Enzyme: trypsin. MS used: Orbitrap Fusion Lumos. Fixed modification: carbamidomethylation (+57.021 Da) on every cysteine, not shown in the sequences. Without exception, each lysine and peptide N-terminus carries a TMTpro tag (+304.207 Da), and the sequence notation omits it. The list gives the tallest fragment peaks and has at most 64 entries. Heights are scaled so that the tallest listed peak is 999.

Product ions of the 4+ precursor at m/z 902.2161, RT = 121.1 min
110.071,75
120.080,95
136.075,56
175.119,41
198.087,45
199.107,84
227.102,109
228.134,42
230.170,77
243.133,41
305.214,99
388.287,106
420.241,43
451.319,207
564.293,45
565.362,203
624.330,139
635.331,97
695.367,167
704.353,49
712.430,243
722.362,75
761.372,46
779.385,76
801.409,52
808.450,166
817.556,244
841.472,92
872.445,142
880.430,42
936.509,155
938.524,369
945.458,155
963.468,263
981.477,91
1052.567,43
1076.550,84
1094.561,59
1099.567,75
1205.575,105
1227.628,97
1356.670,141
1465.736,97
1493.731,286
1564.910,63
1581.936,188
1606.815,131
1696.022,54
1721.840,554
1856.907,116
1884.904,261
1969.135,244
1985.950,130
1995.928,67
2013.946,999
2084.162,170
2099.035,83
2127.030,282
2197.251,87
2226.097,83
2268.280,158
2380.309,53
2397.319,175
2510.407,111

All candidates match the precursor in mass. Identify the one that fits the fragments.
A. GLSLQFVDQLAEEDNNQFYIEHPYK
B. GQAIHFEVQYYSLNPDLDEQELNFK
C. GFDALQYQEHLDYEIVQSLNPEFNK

The answer is C.

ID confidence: 99%
Marked peaks: 110.071 is immonium H, 120.080 is immonium F, 136.075 is immonium Y, 199.107 is internal-PE-CO, 227.102 is internal-PE, 228.134 is internal-VQ, 243.133 is internal-EI, 305.214 is whole tag, 451.319 is y1, 565.362 is y2, 624.330 is b3, 695.367 is b4, 712.430 is y3, 808.450 is b5, 841.472 is y4, 936.509 is b6, 938.524 is y5, 1052.567 is y6, 1099.567 is b7, 1227.628 is b8, 1356.670 is b9, 1465.736 is a10, 1493.731 is b10, 1606.815 is b11, 1721.840 is b12, 1856.907 is a13, 1884.904 is b13, 1985.950 is a14, 1995.928 is b14-H2O, 2013.946 is b14, 2099.035 is a15, 2127.030 is b15, 2226.097 is b16
Probable co-eluting peptide: DGSASGTTLLEALDCILPPTRPTDKPLR (4+, m/z 901.50): 175.119 is y1, 564.293 is b3, 635.331 is b4, 722.362 is b5, 779.385 is b6, 817.556 is y4, 880.430 is b7, 981.477 is b8, 1094.561 is b9, 1581.936 is y11